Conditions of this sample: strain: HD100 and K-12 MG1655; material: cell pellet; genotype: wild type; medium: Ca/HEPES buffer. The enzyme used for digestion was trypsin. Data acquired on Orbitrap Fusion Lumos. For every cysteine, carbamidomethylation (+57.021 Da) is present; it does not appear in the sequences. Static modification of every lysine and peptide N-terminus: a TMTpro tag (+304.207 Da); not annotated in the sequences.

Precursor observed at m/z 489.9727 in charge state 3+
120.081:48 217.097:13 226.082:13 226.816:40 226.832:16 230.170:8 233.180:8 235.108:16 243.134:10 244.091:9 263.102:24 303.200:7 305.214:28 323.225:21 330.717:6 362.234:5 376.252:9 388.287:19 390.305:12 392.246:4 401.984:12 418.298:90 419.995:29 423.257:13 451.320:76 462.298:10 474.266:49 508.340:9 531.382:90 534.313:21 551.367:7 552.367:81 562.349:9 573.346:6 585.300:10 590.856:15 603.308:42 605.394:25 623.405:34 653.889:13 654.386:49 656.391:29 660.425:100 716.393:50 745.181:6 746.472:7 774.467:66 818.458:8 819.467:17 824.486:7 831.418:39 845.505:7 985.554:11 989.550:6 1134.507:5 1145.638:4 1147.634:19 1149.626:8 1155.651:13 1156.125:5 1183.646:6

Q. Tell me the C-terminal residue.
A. Lysine (K)

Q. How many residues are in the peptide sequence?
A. The peptide is 8 residues long.

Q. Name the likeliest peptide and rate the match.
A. LLENAATK
Confidence: high
Other contenders: none

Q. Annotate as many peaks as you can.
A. 660.43 b3, 531.38 b2, 418.30 b1, 552.37 y2, 451.32 y1, 774.47 b4, 623.41 y3, 305.21 tag ion, 605.39 y3-H2O, 226.08 int(EN-H2O), 390.31 a1, 243.13 int(LE), 244.09 int(EN), 845.51 b5, 746.47 a4, 303.20 y3-H2O++

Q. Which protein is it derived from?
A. Probable phosphoglycerate mutase (Bd1254, Q6MNJ9), residues 95 to 102.

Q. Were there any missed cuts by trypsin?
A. Count: 0.

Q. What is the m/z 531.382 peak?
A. m/z 531.382 is identified as b2, representing the first 2 residues (LL), charge 1+.